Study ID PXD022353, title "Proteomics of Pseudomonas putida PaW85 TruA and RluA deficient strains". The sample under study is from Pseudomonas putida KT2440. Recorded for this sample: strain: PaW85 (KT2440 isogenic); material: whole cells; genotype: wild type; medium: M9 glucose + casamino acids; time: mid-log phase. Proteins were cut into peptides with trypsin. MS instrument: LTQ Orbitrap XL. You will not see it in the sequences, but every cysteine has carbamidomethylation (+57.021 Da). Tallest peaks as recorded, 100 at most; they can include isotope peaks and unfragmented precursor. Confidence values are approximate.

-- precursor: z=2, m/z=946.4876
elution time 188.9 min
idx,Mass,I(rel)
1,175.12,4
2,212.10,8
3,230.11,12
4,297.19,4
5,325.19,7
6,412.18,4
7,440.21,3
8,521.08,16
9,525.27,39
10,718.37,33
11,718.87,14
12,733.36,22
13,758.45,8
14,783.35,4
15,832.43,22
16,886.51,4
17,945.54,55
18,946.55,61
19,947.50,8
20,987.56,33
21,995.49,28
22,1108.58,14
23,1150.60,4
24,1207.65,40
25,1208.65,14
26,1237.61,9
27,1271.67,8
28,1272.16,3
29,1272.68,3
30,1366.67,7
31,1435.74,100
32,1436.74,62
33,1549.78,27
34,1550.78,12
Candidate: AGTINPMGYTQGLAAAVTR (99%)
PTMs: none | Calculated mass: 1890.9622 Da | Precursor error: -0.8 ppm | Explained intensity: 55% | Backbone bonds with an ion: 8 of 18 | From protein: L-pipecolate oxidase (amaA, Q88CC4) | Species: Pseudomonas putida | Order taken from the database: A1-T3, P6-M7, G8-Y9, G12-T18
Labelled peaks:
1435.74	y14
1436.74	y14 13C
1207.65	y12
718.37	y14^2
987.56	y10
1549.78	y15
1208.65	y12 13C
718.87	y14^2 13C
1550.78	y15 13C
230.11	b3
758.45	y8
212.10	b3-18
325.19	b4-18
175.12	y1
886.51	y9
440.21	b5-17